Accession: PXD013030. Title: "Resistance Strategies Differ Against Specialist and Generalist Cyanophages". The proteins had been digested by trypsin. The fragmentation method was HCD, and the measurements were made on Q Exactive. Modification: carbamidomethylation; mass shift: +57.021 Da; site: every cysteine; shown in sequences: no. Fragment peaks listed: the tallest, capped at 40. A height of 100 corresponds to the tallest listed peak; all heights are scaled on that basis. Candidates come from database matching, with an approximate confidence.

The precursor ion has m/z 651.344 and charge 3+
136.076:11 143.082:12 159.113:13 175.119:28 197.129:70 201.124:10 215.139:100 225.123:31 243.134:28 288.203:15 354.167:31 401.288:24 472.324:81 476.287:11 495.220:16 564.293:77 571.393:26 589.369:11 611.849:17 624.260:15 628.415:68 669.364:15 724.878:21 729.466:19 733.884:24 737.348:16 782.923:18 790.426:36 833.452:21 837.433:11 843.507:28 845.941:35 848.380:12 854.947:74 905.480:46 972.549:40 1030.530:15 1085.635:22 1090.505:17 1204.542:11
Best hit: EIELEDHIENTGVALIR via the M+1 peak (prob. 90%)
Modifications: none
Explained intensity: 70%
Precursor neutral mass: 1951.010 Da (M+1 peak)
Labelled peaks:
136.076 11 ?
143.082 12 ?
159.113 13 ?
175.119 28 y1
197.129 70 ?
201.124 10 ?
215.139 100 a2
225.123 31 b2-H2O
243.134 28 b2
288.203 15 y2
354.167 31 b3-H2O
401.288 24 y3
472.324 81 y4
476.287 11 ?
495.220 16 LEDH internal
564.293 77 ?
571.393 26 y5
589.369 11 ?
611.849 17 y11++
624.260 15 ?
628.415 68 y6
669.364 15 y12++
724.878 21 y13-H2O++
729.466 19 y7
733.884 24 y13++
737.348 16 ?
782.923 18 ?
790.426 36 y14++
833.452 21 ?
837.433 11 ?
843.507 28 y8
845.941 35 y15-H2O++
848.380 12 b7-H2O
854.947 74 y15++
905.480 46 ?
972.549 40 y9
1030.530 15 ?
1085.635 22 y10
1090.505 17 b9-H2O
1204.542 11 b10-H2O